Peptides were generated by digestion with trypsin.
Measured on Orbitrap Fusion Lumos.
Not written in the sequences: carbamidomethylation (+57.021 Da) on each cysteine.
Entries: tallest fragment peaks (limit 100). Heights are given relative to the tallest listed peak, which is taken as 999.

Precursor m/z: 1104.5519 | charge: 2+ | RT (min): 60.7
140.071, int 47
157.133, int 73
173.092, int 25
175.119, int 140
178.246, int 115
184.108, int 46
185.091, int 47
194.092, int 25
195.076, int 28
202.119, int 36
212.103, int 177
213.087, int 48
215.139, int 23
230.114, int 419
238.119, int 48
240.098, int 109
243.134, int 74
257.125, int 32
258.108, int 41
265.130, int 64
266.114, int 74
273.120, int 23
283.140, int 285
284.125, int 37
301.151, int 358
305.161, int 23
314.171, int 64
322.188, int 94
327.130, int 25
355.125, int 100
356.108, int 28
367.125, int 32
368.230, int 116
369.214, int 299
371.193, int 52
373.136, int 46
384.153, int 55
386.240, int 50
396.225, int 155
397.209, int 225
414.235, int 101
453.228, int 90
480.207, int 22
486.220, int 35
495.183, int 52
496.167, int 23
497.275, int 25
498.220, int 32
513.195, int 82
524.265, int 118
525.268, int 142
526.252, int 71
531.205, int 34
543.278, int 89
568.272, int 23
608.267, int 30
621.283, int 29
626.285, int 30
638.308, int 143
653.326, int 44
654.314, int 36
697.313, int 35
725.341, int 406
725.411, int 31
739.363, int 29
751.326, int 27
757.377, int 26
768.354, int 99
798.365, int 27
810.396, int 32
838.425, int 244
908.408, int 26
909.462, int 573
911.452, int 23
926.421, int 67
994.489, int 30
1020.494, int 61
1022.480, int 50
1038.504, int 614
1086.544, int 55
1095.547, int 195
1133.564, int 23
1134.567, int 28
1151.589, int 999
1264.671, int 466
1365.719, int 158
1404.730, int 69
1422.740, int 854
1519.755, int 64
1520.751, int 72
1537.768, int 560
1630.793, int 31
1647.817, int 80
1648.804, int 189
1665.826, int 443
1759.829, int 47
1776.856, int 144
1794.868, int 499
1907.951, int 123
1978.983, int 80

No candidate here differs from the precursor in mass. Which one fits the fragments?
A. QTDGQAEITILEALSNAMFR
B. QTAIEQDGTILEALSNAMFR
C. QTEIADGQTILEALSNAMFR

B = QTAIEQDGTILEALSNAMFR. In terms of matched b and y ions, the counts are 14 for A, 22 for B and 16 for C.

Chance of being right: 0.99
Marked peaks:
- internal TA, 173.092
- y1, 175.119
- a2, 202.119
- b2-H2O, 212.103
- b2-NH3, 213.087
- internal TI, 215.139
- b2, 230.114
- internal EQ-H2O, 240.098
- internal IE, 243.134
- internal EQ, 258.108
- internal SNA, 273.120
- b3-H2O, 283.140
- b3-NH3, 284.125
- b3, 301.151
- y2-NH3, 305.161
- internal AIE, 314.171
- y2, 322.188
- internal EQD-H2O, 355.125
- internal IEQ, 371.193
- internal EQD, 373.136
- a4, 386.240
- b4-H2O, 396.225
- b4-NH3, 397.209
- b4, 414.235
- y3, 453.228
- internal IEQD, 486.220
- y4, 524.265
- b5-H2O, 525.268
- b5-NH3, 526.252
- b5, 543.278
- y5-NH3, 621.283
- y5, 638.308
- b6-H2O, 653.326
- b6-NH3, 654.314
- y6, 725.341
- b7-H2O, 768.354
- y7, 838.425
- y8, 909.462
- b9-H2O, 926.421
- y9-H2O, 1020.494
- y9, 1038.504
- precursor-H2O(2+), 1095.547
- y10-NH3, 1134.567
- y10, 1151.589
- y11, 1264.671
- y12, 1365.719
- y13-H2O, 1404.730
- y13, 1422.740
- y14-H2O, 1519.755
- y14-NH3, 1520.751
- y14, 1537.768
- y15-H2O, 1647.817
- y15-NH3, 1648.804
- y15, 1665.826
- y16-H2O, 1776.856
- y16, 1794.868
- y17, 1907.951
- y18, 1978.983